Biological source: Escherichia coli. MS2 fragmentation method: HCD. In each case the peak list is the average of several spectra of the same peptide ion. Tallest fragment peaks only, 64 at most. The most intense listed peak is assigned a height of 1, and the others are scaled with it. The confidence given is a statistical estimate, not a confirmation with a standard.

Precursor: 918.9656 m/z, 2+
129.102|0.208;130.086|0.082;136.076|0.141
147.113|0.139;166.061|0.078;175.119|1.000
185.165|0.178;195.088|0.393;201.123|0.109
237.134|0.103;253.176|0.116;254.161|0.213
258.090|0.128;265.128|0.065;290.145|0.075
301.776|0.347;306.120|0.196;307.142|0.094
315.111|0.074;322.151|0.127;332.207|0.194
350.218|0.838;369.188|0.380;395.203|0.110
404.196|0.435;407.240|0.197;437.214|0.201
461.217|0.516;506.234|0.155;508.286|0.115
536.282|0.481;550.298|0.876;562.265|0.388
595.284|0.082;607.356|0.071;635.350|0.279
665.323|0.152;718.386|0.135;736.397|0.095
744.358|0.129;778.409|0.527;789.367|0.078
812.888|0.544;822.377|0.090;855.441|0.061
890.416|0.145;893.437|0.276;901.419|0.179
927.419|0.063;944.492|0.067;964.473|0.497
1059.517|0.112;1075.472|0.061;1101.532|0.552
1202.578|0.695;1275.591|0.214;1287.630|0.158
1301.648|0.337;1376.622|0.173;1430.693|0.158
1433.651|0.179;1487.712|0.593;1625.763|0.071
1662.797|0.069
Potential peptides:
* LVHGEVTHADIDIFDR, near certain, 99%
Mods: none | Elemental formula: C81H125N23O26 | Bond coverage: 14 of 15 | Protein: Dihydroorotase (pyrC, P05020) | Protein positions: 138-153
Assigned peaks: 175.119 -> y1+, 290.145 -> y2+, 437.214 -> y3+, 550.298 -> y4+, 665.323 -> y5+, 778.409 -> y6+, 893.437 -> y7+, 964.473 -> y8+, 1101.532 -> y9+, 1202.578 -> y10+, 1301.648 -> y11+, 1430.693 -> y12+, 1487.712 -> y13+, 744.358 -> y13++, 812.888 -> y14++, 350.218 -> b3+, 407.240 -> b4+, 536.282 -> b5+, 635.350 -> b6+, 736.397 -> b7+, 944.492 -> b9+, 1059.517 -> b10+, 1287.630 -> b12+, 1662.797 -> b15+, 332.207 -> b3-H2O+, 718.386 -> b7-H2O+, 855.441 -> b8-H2O+, 185.165 -> a2+, 508.286 -> a5+, 607.356 -> a6+, 195.088 -> int(HG), 201.123 -> int(VT), 237.134 -> int(VH)